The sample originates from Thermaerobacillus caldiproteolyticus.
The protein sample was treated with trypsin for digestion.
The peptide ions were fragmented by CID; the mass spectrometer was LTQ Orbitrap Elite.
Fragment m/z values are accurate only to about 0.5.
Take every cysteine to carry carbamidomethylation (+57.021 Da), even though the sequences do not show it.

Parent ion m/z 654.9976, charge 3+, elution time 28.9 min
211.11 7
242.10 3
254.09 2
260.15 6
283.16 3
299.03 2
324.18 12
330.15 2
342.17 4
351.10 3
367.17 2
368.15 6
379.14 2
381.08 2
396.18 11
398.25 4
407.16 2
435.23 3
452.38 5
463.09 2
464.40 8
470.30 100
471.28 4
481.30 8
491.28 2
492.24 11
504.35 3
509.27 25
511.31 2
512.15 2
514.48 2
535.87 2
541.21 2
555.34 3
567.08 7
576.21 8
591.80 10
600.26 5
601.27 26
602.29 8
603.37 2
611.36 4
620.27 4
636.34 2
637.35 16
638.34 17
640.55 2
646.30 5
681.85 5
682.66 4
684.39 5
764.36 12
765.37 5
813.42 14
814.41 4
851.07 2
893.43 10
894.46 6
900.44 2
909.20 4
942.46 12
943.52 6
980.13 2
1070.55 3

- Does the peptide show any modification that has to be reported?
  No reportable modification.

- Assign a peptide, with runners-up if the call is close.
  VLRGEEEEKEYPGNSVK
Probability: 99%
Also possible: -

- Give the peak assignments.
  407.16 [b7++], 470.30 [y12+++], 504.35 [y5], 511.31 [y9++], 555.34 [b5], 600.26 [b10++], 601.27 [y6], 602.29 [y6 isotope], 681.85 [b11++], 684.39 [b6], 764.36 [y7], 765.37 [y7 isotope], 813.42 [b7], 814.41 [b7 isotope], 893.43 [y8], 894.46 [y8 isotope], 942.46 [b8], 943.52 [b8 isotope], 1070.55 [b9]

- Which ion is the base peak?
  The m/z 470.30 peak is y12+++, meaning the last 12 residues (EEEKEYPGNSVK), charge 3+.

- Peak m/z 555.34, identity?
  At m/z 555.34 the ion is b5, which denotes the first 5 residues (VLRGE), charge 1+.